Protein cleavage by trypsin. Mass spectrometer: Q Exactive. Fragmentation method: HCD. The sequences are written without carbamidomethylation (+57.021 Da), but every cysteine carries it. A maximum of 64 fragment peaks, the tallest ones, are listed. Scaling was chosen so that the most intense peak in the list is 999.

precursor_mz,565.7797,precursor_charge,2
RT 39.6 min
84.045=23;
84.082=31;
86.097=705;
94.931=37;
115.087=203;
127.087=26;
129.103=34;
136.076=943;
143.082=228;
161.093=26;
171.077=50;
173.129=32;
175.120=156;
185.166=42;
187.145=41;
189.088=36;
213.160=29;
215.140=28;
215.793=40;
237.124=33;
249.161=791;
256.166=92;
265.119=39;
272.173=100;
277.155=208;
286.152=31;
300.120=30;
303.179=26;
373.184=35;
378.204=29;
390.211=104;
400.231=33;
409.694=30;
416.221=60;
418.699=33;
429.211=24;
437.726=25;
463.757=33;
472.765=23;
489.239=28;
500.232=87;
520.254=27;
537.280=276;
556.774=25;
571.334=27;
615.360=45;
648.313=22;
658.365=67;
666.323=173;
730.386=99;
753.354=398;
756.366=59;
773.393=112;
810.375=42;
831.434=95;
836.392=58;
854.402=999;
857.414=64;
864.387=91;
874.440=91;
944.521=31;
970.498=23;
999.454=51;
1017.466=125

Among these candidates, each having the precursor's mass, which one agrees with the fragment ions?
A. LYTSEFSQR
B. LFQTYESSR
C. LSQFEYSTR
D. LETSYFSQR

Answer A: LYTSEFSQR. Matched ions (b and y): 10 for A, 2 for B, 2 for C and 5 for D.

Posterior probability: 99%
Marked peaks:
m/z 854.402: y7
m/z 136.076: immonium Y
m/z 249.161: a2
m/z 86.097: immonium L/I
m/z 753.354: y6
m/z 537.280: y4
m/z 277.155: b2
m/z 666.323: y5
m/z 175.120: y1
m/z 1017.466: y8
m/z 390.211: y3
m/z 500.232: y8-H2O++
m/z 836.392: y7-H2O
m/z 999.454: y8-H2O
m/z 171.077: int TS-H2O
m/z 810.375: b7-H2O
m/z 265.119: int YT
m/z 189.088: int TS
m/z 373.184: y3-NH3
m/z 237.124: int YT-CO
m/z 418.699: y7-H2O++
m/z 286.152: y2-NH3
m/z 378.204: b3
m/z 520.254: y4-NH3
m/z 161.093: int TS-CO
m/z 303.179: y2
m/z 556.774: parent-H2O++
m/z 84.045: immonium E-H2O
m/z 648.313: y5-H2O